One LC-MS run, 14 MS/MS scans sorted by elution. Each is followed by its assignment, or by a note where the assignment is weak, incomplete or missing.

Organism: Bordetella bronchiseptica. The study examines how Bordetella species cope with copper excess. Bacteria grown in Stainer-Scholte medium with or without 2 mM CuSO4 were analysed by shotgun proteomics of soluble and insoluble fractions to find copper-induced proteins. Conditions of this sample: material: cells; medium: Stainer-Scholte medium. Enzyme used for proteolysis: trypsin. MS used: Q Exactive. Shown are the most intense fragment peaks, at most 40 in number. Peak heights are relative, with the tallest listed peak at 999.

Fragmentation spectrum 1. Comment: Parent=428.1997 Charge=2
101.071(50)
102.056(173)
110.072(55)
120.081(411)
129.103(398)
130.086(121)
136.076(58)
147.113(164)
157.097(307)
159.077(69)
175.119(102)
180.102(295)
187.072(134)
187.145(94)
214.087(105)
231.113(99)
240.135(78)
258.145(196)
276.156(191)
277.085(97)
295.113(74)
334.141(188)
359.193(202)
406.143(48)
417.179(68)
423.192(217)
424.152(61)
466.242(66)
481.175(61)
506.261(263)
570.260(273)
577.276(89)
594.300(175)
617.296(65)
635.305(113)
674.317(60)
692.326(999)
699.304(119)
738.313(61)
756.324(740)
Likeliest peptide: VGEFM(+15.99)EK
Chance of being right: 0.99
Molecular formula: C37H58N8O13S
Precursor error: +0.5 ppm
Matched intensity: 80%
Protein: Citrate synthase (gltA, A0ABR4RII2)
Precursor neutral mass: 854.385 Da
Interpreted peaks:
101.071(50) "unknown"
102.056(173) "imm. E"
110.072(55) "unknown"
120.081(411) "imm. F"
129.103(398) "a_2"
130.086(121) "y_1-NH3"
136.076(58) "unknown"
147.113(164) "y_1"
157.097(307) "b_2"
159.077(69) "internal GE-CO"
175.119(102) "unknown"
180.102(295) "unknown"
187.072(134) "internal GE"
187.145(94) "unknown"
214.087(105) "unknown"
231.113(99) "unknown"
240.135(78) "unknown"
258.145(196) "a_3"
276.156(191) "y_2"
277.085(97) "internal M(+15.99)E"
295.113(74) "internal FM(+15.99)"
334.141(188) "internal GEF"
359.193(202) "y_3-CH4SO"
406.143(48) "internal EFM(+15.99)-H2O"
417.179(68) "unknown"
423.192(217) "y_3"
424.152(61) "internal EFM(+15.99)"
466.242(66) "unknown"
481.175(61) "internal GEFM(+15.99)"
506.261(263) "y_4-CH4SO"
570.260(273) "y_4"
577.276(89) "unknown"
594.300(175) "unknown"
617.296(65) "unknown"
635.305(113) "y_5-CH4SO"
674.317(60) "unknown"
692.326(999) "y_6-CH4SO"
699.304(119) "y_5"
738.313(61) "y_6-H2O"
756.324(740) "y_6"

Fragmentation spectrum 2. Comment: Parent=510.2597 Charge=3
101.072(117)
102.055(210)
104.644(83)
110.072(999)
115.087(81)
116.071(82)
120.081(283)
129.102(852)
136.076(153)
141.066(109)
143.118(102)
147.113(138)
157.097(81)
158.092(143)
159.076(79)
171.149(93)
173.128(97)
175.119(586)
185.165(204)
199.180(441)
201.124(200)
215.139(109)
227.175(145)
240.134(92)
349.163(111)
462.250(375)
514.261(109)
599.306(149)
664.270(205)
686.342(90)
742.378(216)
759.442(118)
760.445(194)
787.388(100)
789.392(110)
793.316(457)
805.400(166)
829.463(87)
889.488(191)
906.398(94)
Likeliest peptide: VREELDTSHGMVR
Chance of being right: 0.90
Molecular formula: C62H105N21O22S
Precursor error: +7.1 ppm
Matched intensity: 40%
Protein: Peptide methionine sulfoxide reductase MsrB (msrB, A0ABR4RKE4)
Precursor neutral mass: 1527.757 Da
Interpreted peaks:
101.072(117) "unknown"
102.055(210) "imm. E"
104.644(83) "unknown"
110.072(999) "imm. H"
115.087(81) "unknown"
116.071(82) "unknown"
120.081(283) "b_2-NH3²⁺"
129.102(852) "unknown"
136.076(153) "unknown"
141.066(109) "unknown"
143.118(102) "unknown"
147.113(138) "unknown"
157.097(81) "unknown"
158.092(143) "y_1-NH3"
159.076(79) "unknown"
171.149(93) "unknown"
173.128(97) "unknown"
175.119(586) "y_1"
185.165(204) "unknown"
199.180(441) "unknown"
201.124(200) "unknown"
215.139(109) "unknown"
227.175(145) "unknown"
240.134(92) "unknown"
349.163(111) "unknown"
462.250(375) "y_4"
514.261(109) "b_4"
599.306(149) "y_5"
664.270(205) "unknown"
686.342(90) "y_6"
742.378(216) "b_6"
759.442(118) "unknown"
760.445(194) "unknown"
787.388(100) "y_7"
789.392(110) "unknown"
793.316(457) "unknown"
805.400(166) "unknown"
829.463(87) "unknown"
889.488(191) "unknown"
906.398(94) "unknown"

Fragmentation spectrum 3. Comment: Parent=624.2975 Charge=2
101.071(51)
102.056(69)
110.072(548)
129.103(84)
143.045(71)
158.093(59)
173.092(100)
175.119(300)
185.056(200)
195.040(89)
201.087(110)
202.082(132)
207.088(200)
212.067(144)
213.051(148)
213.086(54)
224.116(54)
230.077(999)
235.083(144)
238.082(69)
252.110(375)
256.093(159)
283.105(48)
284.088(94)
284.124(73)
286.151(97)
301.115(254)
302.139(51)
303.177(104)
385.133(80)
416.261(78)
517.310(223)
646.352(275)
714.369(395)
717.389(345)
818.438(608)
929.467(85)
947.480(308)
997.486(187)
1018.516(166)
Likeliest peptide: DNAETAETIQR
Chance of being right: 0.99
Molecular formula: C49H82N16O22
Precursor error: +1.2 ppm
Matched intensity: 63%
Protein: 30S ribosomal protein S1 (rpsA, A0ABR4RBB5)
Precursor neutral mass: 1246.580 Da
Interpreted peaks:
101.071(51) "imm. Q"
102.056(69) "imm. E"
110.072(548) "unknown"
129.103(84) "unknown"
143.045(71) "unknown"
158.093(59) "y_1-NH3"
173.092(100) "internal TA"
175.119(300) "y_1"
185.056(200) "unknown"
195.040(89) "unknown"
201.087(110) "internal AE"
202.082(132) "a_2"
207.088(200) "unknown"
212.067(144) "b_2-H2O"
213.051(148) "b_2-NH3"
213.086(54) "unknown"
224.116(54) "unknown"
230.077(999) "b_2"
235.083(144) "unknown"
238.082(69) "unknown"
252.110(375) "unknown"
256.093(159) "unknown"
283.105(48) "b_3-H2O"
284.088(94) "b_3-NH3"
284.124(73) "unknown"
286.151(97) "y_2-NH3"
301.115(254) "b_3"
302.139(51) "unknown"
303.177(104) "y_2"
385.133(80) "unknown"
416.261(78) "y_3"
517.310(223) "y_4"
646.352(275) "y_5"
714.369(395) "unknown"
717.389(345) "y_6"
818.438(608) "y_7"
929.467(85) "y_8-H2O"
947.480(308) "y_8"
997.486(187) "unknown"
1018.516(166) "y_9"

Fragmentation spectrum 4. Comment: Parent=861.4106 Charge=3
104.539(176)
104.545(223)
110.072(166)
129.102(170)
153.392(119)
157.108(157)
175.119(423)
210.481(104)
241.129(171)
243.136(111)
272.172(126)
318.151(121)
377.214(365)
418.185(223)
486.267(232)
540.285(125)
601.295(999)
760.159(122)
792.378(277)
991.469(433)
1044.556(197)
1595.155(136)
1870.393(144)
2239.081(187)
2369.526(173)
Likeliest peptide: TRIDDPLHDREAGQADATQDTTR
Chance of being right: 0.60
Precursor neutral mass: 2581.210 Da
Interpreted peaks:
104.539(176) "unknown"
104.545(223) "unknown"
110.072(166) "imm. H"
129.102(170) "unknown"
153.392(119) "unknown"
157.108(157) "y_1-H2O"
175.119(423) "y_1"
210.481(104) "unknown"
241.129(171) "b_2-NH3"
243.136(111) "unknown"
272.172(126) "unknown"
318.151(121) "unknown"
377.214(365) "y_3"
418.185(223) "unknown"
486.267(232) "b_4"
540.285(125) "unknown"
601.295(999) "b_5"
760.159(122) "unknown"
792.378(277) "y_7"
991.469(433) "y_18²⁺"
1044.556(197) "unknown"
1595.155(136) "unknown"
1870.393(144) "unknown"
2239.081(187) "unknown"
2369.526(173) "unknown"

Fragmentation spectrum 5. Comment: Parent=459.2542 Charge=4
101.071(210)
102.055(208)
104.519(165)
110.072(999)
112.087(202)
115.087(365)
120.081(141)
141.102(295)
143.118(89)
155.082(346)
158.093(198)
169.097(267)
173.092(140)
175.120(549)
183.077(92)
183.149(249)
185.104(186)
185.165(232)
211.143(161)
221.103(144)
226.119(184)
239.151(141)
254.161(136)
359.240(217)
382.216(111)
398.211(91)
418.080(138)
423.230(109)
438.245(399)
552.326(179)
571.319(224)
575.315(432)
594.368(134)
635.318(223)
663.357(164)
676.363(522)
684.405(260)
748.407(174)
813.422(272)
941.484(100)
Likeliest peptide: EAVRPQLVQHTSEALR
Chance of being right: 0.90
Molecular formula: C78H132N26O25
Precursor error: +1.1 ppm
Matched intensity: 54%
Protein: Cell division protein FtsZ (ftsZ, A0ABR4RDJ6)
Precursor neutral mass: 1832.988 Da
Interpreted peaks:
101.071(210) "imm. Q"
102.055(208) "a_1"
104.519(165) "unknown"
110.072(999) "imm. H"
112.087(202) "imm. R-NH3"
115.087(365) "unknown"
120.081(141) "unknown"
141.102(295) "unknown"
143.118(89) "unknown"
155.082(346) "unknown"
158.093(198) "y_1-NH3"
169.097(267) "unknown"
173.092(140) "a_2"
175.120(549) "y_1"
183.077(92) "b_2-H2O"
183.149(249) "unknown"
185.104(186) "unknown"
185.165(232) "unknown"
211.143(161) "unknown"
221.103(144) "unknown"
226.119(184) "internal PQ"
239.151(141) "unknown"
254.161(136) "internal RP"
359.240(217) "y_3"
382.216(111) "unknown"
398.211(91) "y_7-H2O²⁺"
418.080(138) "unknown"
423.230(109) "unknown"
438.245(399) "b_4-H2O"
552.326(179) "unknown"
571.319(224) "unknown"
575.315(432) "y_5"
594.368(134) "unknown"
635.318(223) "unknown"
663.357(164) "b_6-H2O"
676.363(522) "y_6"
684.405(260) "unknown"
748.407(174) "unknown"
813.422(272) "y_7"
941.484(100) "y_8"

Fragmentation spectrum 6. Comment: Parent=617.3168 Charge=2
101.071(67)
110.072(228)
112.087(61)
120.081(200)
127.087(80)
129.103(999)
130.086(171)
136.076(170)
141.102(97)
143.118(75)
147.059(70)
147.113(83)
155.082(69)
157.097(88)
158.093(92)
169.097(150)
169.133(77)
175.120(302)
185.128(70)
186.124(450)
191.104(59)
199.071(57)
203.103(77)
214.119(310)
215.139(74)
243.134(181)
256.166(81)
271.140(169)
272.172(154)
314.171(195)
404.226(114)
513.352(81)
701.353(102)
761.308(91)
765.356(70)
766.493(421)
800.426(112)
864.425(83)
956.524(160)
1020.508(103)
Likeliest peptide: NVGVVM(+15.99)VDTAGR
Chance of being right: 0.99
Molecular formula: C50H88N16O18S
Precursor error: +0.6 ppm
Matched intensity: 33%
Protein: Signal recognition particle receptor FtsY (ftsY, A0ABR4RGF7)
Precursor neutral mass: 1232.619 Da
Interpreted peaks:
101.071(67) "unknown"
110.072(228) "unknown"
112.087(61) "imm. R-NH3"
120.081(200) "unknown"
127.087(80) "unknown"
129.103(999) "unknown"
130.086(171) "unknown"
136.076(170) "unknown"
141.102(97) "unknown"
143.118(75) "unknown"
147.059(70) "unknown"
147.113(83) "unknown"
155.082(69) "unknown"
157.097(88) "unknown"
158.093(92) "y_1-NH3"
169.097(150) "unknown"
169.133(77) "unknown"
175.120(302) "y_1"
185.128(70) "unknown"
186.124(450) "a_2"
191.104(59) "unknown"
199.071(57) "unknown"
203.103(77) "unknown"
214.119(310) "b_2"
215.139(74) "unknown"
243.134(181) "unknown"
256.166(81) "internal VGV"
271.140(169) "b_3"
272.172(154) "unknown"
314.171(195) "unknown"
404.226(114) "y_4"
513.352(81) "unknown"
701.353(102) "y_7-CH4SO"
761.308(91) "unknown"
765.356(70) "y_7"
766.493(421) "unknown"
800.426(112) "y_8-CH4SO"
864.425(83) "y_8"
956.524(160) "unknown"
1020.508(103) "y_10"

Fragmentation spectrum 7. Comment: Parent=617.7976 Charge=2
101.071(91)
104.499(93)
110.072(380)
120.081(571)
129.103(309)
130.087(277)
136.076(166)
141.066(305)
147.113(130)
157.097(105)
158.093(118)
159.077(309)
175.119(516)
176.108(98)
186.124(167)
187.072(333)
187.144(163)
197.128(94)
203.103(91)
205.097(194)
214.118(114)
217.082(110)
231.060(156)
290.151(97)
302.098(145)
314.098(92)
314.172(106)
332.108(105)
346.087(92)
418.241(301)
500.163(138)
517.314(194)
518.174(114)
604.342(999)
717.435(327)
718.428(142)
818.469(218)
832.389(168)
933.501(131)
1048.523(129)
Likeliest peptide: ADDDTISVSGVR
Chance of being right: 0.99
Molecular formula: C49H83N15O22
Precursor error: -2.5 ppm
Matched intensity: 55%
Protein: Uncharacterized protein (BB1205, A0A0H3LSD3)
Precursor neutral mass: 1233.581 Da
Interpreted peaks:
101.071(91) "unknown"
104.499(93) "unknown"
110.072(380) "unknown"
120.081(571) "unknown"
129.103(309) "internal GV-CO"
130.087(277) "unknown"
136.076(166) "unknown"
141.066(305) "unknown"
147.113(130) "unknown"
157.097(105) "internal GV"
158.093(118) "y_1-NH3"
159.077(309) "a_2"
175.119(516) "y_1"
176.108(98) "unknown"
186.124(167) "unknown"
187.072(333) "b_2"
187.144(163) "unknown"
197.128(94) "unknown"
203.103(91) "unknown"
205.097(194) "unknown"
214.118(114) "unknown"
217.082(110) "internal DT"
231.060(156) "internal DD"
290.151(97) "unknown"
302.098(145) "b_3"
314.098(92) "internal DDT-H2O"
314.172(106) "unknown"
332.108(105) "internal DDT"
346.087(92) "internal DDD"
418.241(301) "y_4"
500.163(138) "b_5-H2O"
517.314(194) "y_5"
518.174(114) "b_5"
604.342(999) "y_6"
717.435(327) "unknown"
718.428(142) "unknown"
818.469(218) "y_8"
832.389(168) "unknown"
933.501(131) "y_9"
1048.523(129) "y_10"

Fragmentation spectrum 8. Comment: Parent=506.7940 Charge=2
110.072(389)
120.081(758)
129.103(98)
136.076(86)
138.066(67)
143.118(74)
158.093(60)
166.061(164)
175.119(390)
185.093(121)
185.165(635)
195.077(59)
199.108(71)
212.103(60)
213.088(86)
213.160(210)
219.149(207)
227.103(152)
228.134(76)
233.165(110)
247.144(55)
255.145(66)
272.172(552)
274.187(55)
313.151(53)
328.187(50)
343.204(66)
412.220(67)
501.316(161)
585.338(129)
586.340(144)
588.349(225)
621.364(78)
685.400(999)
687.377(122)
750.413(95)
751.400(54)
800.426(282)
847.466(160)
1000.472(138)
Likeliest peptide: VLDPSGAVVR
Chance of being right: 0.99
Molecular formula: C44H77N13O14
Precursor error: +2.1 ppm
Matched intensity: 48%
Protein: Basal-body rod modification protein FlgD (flgD, A0ABR4REN5)
Precursor neutral mass: 1011.573 Da
Interpreted peaks:
110.072(389) "unknown"
120.081(758) "unknown"
129.103(98) "unknown"
136.076(86) "unknown"
138.066(67) "unknown"
143.118(74) "unknown"
158.093(60) "y_1-NH3"
166.061(164) "unknown"
175.119(390) "y_1"
185.093(121) "internal PS"
185.165(635) "a_2"
195.077(59) "unknown"
199.108(71) "unknown"
212.103(60) "unknown"
213.088(86) "internal DP"
213.160(210) "b_2"
219.149(207) "unknown"
227.103(152) "unknown"
228.134(76) "internal GAV"
233.165(110) "unknown"
247.144(55) "unknown"
255.145(66) "unknown"
272.172(552) "unknown"
274.187(55) "y_2"
313.151(53) "internal PSGA"
328.187(50) "b_3"
343.204(66) "y_7²⁺"
412.220(67) "internal PSGAV"
501.316(161) "y_5"
585.338(129) "unknown"
586.340(144) "unknown"
588.349(225) "y_6"
621.364(78) "unknown"
685.400(999) "y_7"
687.377(122) "unknown"
750.413(95) "unknown"
751.400(54) "unknown"
800.426(282) "y_8"
847.466(160) "unknown"
1000.472(138) "unknown"

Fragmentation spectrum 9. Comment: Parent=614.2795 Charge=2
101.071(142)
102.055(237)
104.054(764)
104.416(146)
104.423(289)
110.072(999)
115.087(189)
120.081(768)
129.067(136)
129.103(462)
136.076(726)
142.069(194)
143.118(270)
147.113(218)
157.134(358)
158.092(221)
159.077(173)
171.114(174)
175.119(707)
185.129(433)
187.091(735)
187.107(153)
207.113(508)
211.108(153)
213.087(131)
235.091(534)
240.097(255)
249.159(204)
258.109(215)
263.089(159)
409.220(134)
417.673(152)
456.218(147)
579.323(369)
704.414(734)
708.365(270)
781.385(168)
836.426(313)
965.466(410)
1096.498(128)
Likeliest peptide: MMEQEGLFSR
Chance of being right: 0.99
Molecular formula: C51H82N14O17S2
Precursor error: +1.7 ppm
Matched intensity: 38%
Protein: asparagine synthase (glutamine-hydrolyzing) (asnB_3, A0ABR4RGB7)
Precursor neutral mass: 1226.544 Da
Interpreted peaks:
101.071(142) "imm. Q"
102.055(237) "imm. E"
104.054(764) "imm. M"
104.416(146) "unknown"
104.423(289) "unknown"
110.072(999) "unknown"
115.087(189) "unknown"
120.081(768) "imm. F"
129.067(136) "unknown"
129.103(462) "unknown"
136.076(726) "unknown"
142.069(194) "unknown"
143.118(270) "unknown"
147.113(218) "unknown"
157.134(358) "unknown"
158.092(221) "y_1-NH3"
159.077(173) "unknown"
171.114(174) "unknown"
175.119(707) "y_1"
185.129(433) "unknown"
187.091(735) "unknown"
187.107(153) "unknown"
207.113(508) "unknown"
211.108(153) "unknown"
213.087(131) "unknown"
235.091(534) "a_2"
240.097(255) "unknown"
249.159(204) "unknown"
258.109(215) "unknown"
263.089(159) "b_2"
409.220(134) "y_3"
417.673(152) "unknown"
456.218(147) "unknown"
579.323(369) "y_5"
704.414(734) "unknown"
708.365(270) "y_6"
781.385(168) "unknown"
836.426(313) "y_7"
965.466(410) "y_8"
1096.498(128) "y_9"

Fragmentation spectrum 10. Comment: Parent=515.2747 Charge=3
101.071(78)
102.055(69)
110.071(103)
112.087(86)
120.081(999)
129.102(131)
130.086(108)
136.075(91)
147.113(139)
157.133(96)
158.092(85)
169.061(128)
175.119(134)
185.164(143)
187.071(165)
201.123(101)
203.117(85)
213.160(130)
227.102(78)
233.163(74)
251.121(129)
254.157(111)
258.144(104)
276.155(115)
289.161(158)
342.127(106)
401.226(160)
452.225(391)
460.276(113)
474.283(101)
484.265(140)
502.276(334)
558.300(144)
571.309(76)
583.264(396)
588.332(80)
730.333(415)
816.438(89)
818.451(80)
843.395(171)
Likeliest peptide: RPFTPEDLQAIEK
Chance of being right: 0.99
Molecular formula: C69H110N18O22
Precursor error: -1.3 ppm
Matched intensity: 53%
Protein: Threonine--tRNA ligase (thrS, Q7WKF7)
Precursor neutral mass: 1542.802 Da
Interpreted peaks:
101.071(78) "imm. Q"
102.055(69) "imm. E"
110.071(103) "unknown"
112.087(86) "imm. R-NH3"
120.081(999) "imm. F"
129.102(131) "y_1-H2O"
130.086(108) "y_1-NH3"
136.075(91) "unknown"
147.113(139) "y_1"
157.133(96) "unknown"
158.092(85) "unknown"
169.061(128) "unknown"
175.119(134) "unknown"
185.164(143) "unknown"
187.071(165) "unknown"
201.123(101) "unknown"
203.117(85) "unknown"
213.160(130) "unknown"
227.102(78) "internal PE"
233.163(74) "unknown"
251.121(129) "unknown"
254.157(111) "b_2"
258.144(104) "y_2-H2O"
276.155(115) "y_2"
289.161(158) "unknown"
342.127(106) "internal PED"
401.226(160) "b_3"
452.225(391) "unknown"
460.276(113) "y_4"
474.283(101) "a_4"
484.265(140) "b_4-H2O"
502.276(334) "b_4"
558.300(144) "unknown"
571.309(76) "y_5-NH3"
583.264(396) "unknown"
588.332(80) "y_5"
730.333(415) "unknown"
816.438(89) "y_7"
818.451(80) "unknown"
843.395(171) "b_7"
Probably mixed in: EGIFMYGGR (2+), giving y_1 175.12, b_2 187.07, y_3 289.16, y_4 452.23, y_5 583.26, y_6 730.33

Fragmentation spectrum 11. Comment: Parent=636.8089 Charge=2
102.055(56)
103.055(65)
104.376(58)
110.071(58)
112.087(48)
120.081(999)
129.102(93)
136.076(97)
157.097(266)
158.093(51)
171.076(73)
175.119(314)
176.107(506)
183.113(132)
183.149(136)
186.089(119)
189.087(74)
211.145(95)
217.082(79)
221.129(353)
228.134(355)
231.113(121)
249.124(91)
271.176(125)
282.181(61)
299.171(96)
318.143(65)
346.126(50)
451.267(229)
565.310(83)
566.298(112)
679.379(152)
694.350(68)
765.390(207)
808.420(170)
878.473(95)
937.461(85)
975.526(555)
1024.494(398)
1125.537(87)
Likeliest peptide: FTSEELDYLR
Chance of being right: 0.99
Molecular formula: C57H85N13O20
Precursor error: -0.1 ppm
Matched intensity: 56%
Protein: Nicotinate phosphoribosyltransferase (pncB, Q7WCZ8)
Precursor neutral mass: 1271.603 Da
Interpreted peaks:
102.055(56) "imm. E"
103.055(65) "unknown"
104.376(58) "unknown"
110.071(58) "unknown"
112.087(48) "imm. R-NH3"
120.081(999) "imm. F"
129.102(93) "unknown"
136.076(97) "imm. Y"
157.097(266) "unknown"
158.093(51) "y_1-NH3"
171.076(73) "internal TS-H2O"
175.119(314) "y_1"
176.107(506) "unknown"
183.113(132) "unknown"
183.149(136) "unknown"
186.089(119) "unknown"
189.087(74) "internal TS"
211.145(95) "unknown"
217.082(79) "internal SE"
221.129(353) "a_2"
228.134(355) "unknown"
231.113(121) "b_2-H2O"
249.124(91) "b_2"
271.176(125) "y_2-NH3"
282.181(61) "unknown"
299.171(96) "unknown"
318.143(65) "b_3-H2O"
346.126(50) "internal SEE"
451.267(229) "y_3"
565.310(83) "unknown"
566.298(112) "y_4"
679.379(152) "y_5"
694.350(68) "unknown"
765.390(207) "unknown"
808.420(170) "y_6"
878.473(95) "unknown"
937.461(85) "y_7"
975.526(555) "unknown"
1024.494(398) "y_8"
1125.537(87) "y_9"
Probably mixed in: VGAAPLAEFGSVR (2+), giving b_2 157.10, b_3 228.13, b_4 299.17, y_5 565.31, y_6 694.35, y_7 765.39, y_8 878.47, y_9 975.53

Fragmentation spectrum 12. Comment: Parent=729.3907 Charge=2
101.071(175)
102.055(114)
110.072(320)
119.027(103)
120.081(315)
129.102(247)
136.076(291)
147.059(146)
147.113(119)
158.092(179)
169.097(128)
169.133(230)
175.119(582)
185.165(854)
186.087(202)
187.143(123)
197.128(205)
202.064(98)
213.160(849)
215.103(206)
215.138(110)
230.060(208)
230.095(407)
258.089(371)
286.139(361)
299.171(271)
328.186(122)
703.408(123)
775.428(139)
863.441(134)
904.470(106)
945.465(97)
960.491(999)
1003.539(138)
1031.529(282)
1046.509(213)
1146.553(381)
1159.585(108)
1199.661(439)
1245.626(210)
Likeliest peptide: VLVDAPC(+57.02)SGIGTLR
Chance of being right: 0.99
Molecular formula: C62H108N18O20S
Precursor error: -2.7 ppm
Matched intensity: 62%
Protein: NOL1/NOP2/sun family protein (L490_1982, A0ABR4RCX3)
Precursor neutral mass: 1456.767 Da
Interpreted peaks:
101.071(175) "unknown"
102.055(114) "unknown"
110.072(320) "unknown"
119.027(103) "unknown"
120.081(315) "unknown"
129.102(247) "unknown"
136.076(291) "unknown"
147.059(146) "unknown"
147.113(119) "unknown"
158.092(179) "y_1-NH3"
169.097(128) "internal AP"
169.133(230) "unknown"
175.119(582) "y_1"
185.165(854) "a_2"
186.087(202) "unknown"
187.143(123) "internal TL-CO"
197.128(205) "internal TL-H2O"
202.064(98) "unknown"
213.160(849) "b_2"
215.103(206) "internal VD"
215.138(110) "internal TL"
230.060(208) "unknown"
230.095(407) "internal PC(+57.02)-CO"
258.089(371) "internal PC(+57.02)"
286.139(361) "internal VDA"
299.171(271) "unknown"
328.186(122) "internal LVD"
703.408(123) "y_7"
775.428(139) "unknown"
863.441(134) "y_8"
904.470(106) "unknown"
945.465(97) "unknown"
960.491(999) "y_9"
1003.539(138) "unknown"
1031.529(282) "y_10"
1046.509(213) "unknown"
1146.553(381) "y_11"
1159.585(108) "unknown"
1199.661(439) "unknown"
1245.626(210) "y_12"

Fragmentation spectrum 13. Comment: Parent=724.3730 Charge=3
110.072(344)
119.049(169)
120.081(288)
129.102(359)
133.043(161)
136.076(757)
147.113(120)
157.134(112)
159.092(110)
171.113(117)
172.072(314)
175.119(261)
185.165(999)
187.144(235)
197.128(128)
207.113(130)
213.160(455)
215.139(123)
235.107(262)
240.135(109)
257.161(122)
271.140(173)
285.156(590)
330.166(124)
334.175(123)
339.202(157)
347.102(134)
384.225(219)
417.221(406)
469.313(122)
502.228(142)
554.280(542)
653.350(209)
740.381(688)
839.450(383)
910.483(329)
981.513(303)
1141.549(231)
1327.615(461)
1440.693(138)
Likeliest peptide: IVNGLYAIGEC(+57.02)AAVSVHGANR
Chance of being right: 0.99
Molecular formula: C93H151N29O29S
Precursor error: +0.9 ppm
Matched intensity: 78%
Protein: Succinate dehydrogenase flavoprotein subunit (sdhA, A0ABR4RIV5)
Precursor neutral mass: 2170.097 Da
Interpreted peaks:
110.072(344) "imm. H"
119.049(169) "unknown"
120.081(288) "unknown"
129.102(359) "unknown"
133.043(161) "imm. C(cam)"
136.076(757) "imm. Y"
147.113(120) "unknown"
157.134(112) "unknown"
159.092(110) "unknown"
171.113(117) "internal GL"
172.072(314) "internal NG"
175.119(261) "y_1"
185.165(999) "a_2"
187.144(235) "unknown"
197.128(128) "unknown"
207.113(130) "internal YA-CO"
213.160(455) "b_2"
215.139(123) "unknown"
235.107(262) "internal YA"
240.135(109) "unknown"
257.161(122) "unknown"
271.140(173) "internal VNG"
285.156(590) "internal NGL"
330.166(124) "unknown"
334.175(123) "internal GLY"
339.202(157) "unknown"
347.102(134) "internal GEC(+57.02)"
384.225(219) "b_4"
417.221(406) "y_4"
469.313(122) "unknown"
502.228(142) "unknown"
554.280(542) "y_5"
653.350(209) "y_6"
740.381(688) "y_7"
839.450(383) "y_8"
910.483(329) "y_9"
981.513(303) "y_10"
1141.549(231) "y_11"
1327.615(461) "y_13"
1440.693(138) "y_14"

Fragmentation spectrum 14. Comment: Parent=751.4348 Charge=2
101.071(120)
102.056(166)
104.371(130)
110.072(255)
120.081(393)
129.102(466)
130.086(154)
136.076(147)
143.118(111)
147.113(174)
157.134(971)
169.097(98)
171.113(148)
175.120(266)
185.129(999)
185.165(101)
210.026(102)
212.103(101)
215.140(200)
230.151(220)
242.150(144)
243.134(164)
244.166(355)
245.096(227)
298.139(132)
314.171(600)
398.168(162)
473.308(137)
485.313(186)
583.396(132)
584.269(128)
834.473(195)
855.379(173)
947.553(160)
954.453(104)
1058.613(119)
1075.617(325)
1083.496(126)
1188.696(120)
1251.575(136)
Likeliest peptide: ALELGAIDFVTKPK
Chance of being right: 0.99
Molecular formula: C70H116N16O20
Precursor error: -0.1 ppm
Matched intensity: 68%
Protein: Protein-glutamate methylesterase/protein-glutamine glutaminase (cheB, Q7WJE7)
Precursor neutral mass: 1500.855 Da
Interpreted peaks:
101.071(120) "unknown"
102.056(166) "imm. E"
104.371(130) "unknown"
110.072(255) "unknown"
120.081(393) "imm. F"
129.102(466) "y_1-H2O"
130.086(154) "y_1-NH3"
136.076(147) "unknown"
143.118(111) "internal LG-CO"
147.113(174) "y_1"
157.134(971) "a_2"
169.097(98) "unknown"
171.113(148) "internal LG"
175.120(266) "unknown"
185.129(999) "b_2"
185.165(101) "unknown"
210.026(102) "unknown"
212.103(101) "unknown"
215.140(200) "internal LE-CO"
230.151(220) "internal TK"
242.150(144) "internal LGA"
243.134(164) "internal LE"
244.166(355) "y_2"
245.096(227) "unknown"
298.139(132) "unknown"
314.171(600) "b_3"
398.168(162) "unknown"
473.308(137) "y_4"
485.313(186) "unknown"
583.396(132) "unknown"
584.269(128) "unknown"
834.473(195) "y_7"
855.379(173) "unknown"
947.553(160) "y_8"
954.453(104) "unknown"
1058.613(119) "unknown"
1075.617(325) "y_10"
1083.496(126) "unknown"
1188.696(120) "y_11"
1251.575(136) "unknown"